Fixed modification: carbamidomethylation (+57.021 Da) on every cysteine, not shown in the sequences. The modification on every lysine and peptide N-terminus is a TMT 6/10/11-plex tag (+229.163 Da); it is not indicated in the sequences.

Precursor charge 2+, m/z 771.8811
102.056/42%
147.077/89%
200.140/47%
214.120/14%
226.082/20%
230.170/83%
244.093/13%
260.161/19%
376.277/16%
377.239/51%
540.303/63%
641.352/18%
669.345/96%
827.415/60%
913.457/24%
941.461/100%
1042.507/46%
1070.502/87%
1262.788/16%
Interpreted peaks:
ion	m/z
y1	147.077
y2	260.161
b1	377.239
b2	540.303
b3	669.345
b5	827.415
b6	941.461
b7	1070.502
a3	641.352
a7	1042.507
internal-VN	214.120
internal-NE-H2O	226.082
internal-NE	244.093
imm. E	102.056
tag ion	230.170
Best hit: FYETGNEVNLQ, probability 99%
Elemental formula: C66[13C]4H104N15[15N]O23 | Calculated mass: 1541.7565 Da | Bonds covered: 8 of 10 | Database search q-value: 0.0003 | From protein: Complement C3a, tandem duplicate 3 (c3a.3, F1QX13) | Taxon: Danio rerio | Precursor neutral mass: 1541.748 Da

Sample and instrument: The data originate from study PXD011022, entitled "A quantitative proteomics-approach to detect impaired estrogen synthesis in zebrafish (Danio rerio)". Sample organism: Danio rerio. Sample conditions: material: liver; time: 21 days exposure. Cleaved with trypsin. Note that the instrument was Q Exactive.